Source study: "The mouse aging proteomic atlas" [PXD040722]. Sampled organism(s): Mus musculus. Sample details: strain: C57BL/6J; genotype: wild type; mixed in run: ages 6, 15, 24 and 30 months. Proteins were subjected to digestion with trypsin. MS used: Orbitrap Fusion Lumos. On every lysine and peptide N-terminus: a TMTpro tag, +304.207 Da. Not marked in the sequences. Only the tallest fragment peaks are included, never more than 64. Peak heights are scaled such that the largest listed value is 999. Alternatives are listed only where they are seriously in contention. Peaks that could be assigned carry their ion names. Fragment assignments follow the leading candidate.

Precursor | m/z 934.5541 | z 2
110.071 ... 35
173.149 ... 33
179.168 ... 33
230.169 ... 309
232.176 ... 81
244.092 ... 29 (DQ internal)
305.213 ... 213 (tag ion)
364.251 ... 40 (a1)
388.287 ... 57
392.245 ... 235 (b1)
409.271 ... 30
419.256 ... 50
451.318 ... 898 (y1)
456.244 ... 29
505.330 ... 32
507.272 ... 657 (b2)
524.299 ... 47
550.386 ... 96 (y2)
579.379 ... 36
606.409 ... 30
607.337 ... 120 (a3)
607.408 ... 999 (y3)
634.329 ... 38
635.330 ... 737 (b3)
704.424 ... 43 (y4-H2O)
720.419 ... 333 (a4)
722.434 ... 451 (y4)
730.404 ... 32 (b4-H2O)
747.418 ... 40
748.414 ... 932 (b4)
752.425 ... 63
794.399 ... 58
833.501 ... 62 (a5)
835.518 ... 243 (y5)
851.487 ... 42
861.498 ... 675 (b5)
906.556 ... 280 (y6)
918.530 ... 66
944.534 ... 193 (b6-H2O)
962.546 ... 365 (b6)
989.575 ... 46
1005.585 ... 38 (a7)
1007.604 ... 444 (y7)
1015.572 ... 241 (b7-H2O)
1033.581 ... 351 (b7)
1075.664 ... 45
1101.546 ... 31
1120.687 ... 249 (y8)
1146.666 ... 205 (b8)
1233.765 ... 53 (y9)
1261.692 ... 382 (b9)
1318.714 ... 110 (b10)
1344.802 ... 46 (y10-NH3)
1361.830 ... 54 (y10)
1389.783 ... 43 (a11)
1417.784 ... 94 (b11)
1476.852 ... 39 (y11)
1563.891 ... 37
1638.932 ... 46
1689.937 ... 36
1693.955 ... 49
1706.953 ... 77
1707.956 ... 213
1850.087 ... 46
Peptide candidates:
#1 SDQIITAIN(+0.98)GVK: 0.99
PTMs: deamidation on N9
Formula: C70[13C]14H144N16[15N]4O26
Calculated monoisotopic mass: 1867.0912 Da
Cleavages seen: 11 of 11
From protein: Polyribonucleotide nucleotidyltransferase 1, mitochondrial (Pnpt1, Q8K1R3)
Protein positions: 408-419
Residues whose order the peaks leave open: none